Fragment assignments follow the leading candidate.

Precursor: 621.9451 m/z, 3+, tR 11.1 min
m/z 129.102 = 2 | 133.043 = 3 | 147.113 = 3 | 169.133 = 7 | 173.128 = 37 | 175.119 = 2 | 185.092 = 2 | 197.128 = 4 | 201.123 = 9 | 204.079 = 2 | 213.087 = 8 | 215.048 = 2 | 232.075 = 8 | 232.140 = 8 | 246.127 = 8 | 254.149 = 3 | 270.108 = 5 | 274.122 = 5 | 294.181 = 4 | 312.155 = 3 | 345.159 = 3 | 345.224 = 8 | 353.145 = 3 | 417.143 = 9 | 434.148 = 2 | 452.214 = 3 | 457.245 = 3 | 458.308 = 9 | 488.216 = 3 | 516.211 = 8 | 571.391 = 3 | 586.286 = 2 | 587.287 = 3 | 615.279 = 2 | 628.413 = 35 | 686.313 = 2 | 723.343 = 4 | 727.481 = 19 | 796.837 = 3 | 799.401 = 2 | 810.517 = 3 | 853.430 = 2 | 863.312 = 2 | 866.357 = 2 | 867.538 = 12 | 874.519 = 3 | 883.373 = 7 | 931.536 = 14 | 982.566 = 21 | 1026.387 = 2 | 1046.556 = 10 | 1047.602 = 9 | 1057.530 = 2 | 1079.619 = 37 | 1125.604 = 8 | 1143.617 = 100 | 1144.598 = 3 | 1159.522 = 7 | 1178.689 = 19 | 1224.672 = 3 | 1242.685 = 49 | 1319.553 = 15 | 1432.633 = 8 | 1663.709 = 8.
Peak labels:
- y1 +K, 147.11
- y2 +F, 294.18
- y3 +Y, 457.25
- y4 +E, 586.29
- y5 +H, 723.34
- y6 +C[Carbamidomethyl], 883.37
- y8 +LY, 1159.52
- y9 +C[Carbamidomethyl], 1319.55
- y10 +L, 1432.63
- y11 2+ +C[Carbamidomethyl], 796.84
- y12 +A, 1663.71
- b2 +SL, 201.12
- y1-H2O, 129.10
- y6-NH3, 866.36
- b3-H2O, 254.15
- a2, 173.13
- immonium C(cam), 133.04
Suggested sequence: SLAC[Carbamidomethyl]LC[Carbamidomethyl]LYC[Carbamidomethyl]HEYFK
Confidence: 99%
Modifications: carbamidomethylation on C4, carbamidomethylation on C6 and carbamidomethylation on C9; Chemical formula: C83H122N20O23S3; Calculated monoisotopic mass: 1862.8154 Da; Mass error: -1.0 ppm; Explained intensity: 20%; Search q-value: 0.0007; Residues the ladder does not order: S1-L2, L7-Y8
Probably mixed in: VPDGM[Oxidation]VGLIIGR, charge 2, m/z 621.85; its peaks: y1 175.12, b2 197.13, y2 232.14, b3 312.16, y3 345.22, y4 458.31, b5 516.21, y5 571.39, b6 615.28, y6 628.41, y7 727.48, y8 874.52, y9 931.54, y11 1143.62

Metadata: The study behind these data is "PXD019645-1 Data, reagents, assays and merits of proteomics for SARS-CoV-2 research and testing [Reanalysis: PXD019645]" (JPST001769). Enzyme: trypsin. Source instrument: Orbitrap Fusion Lumos.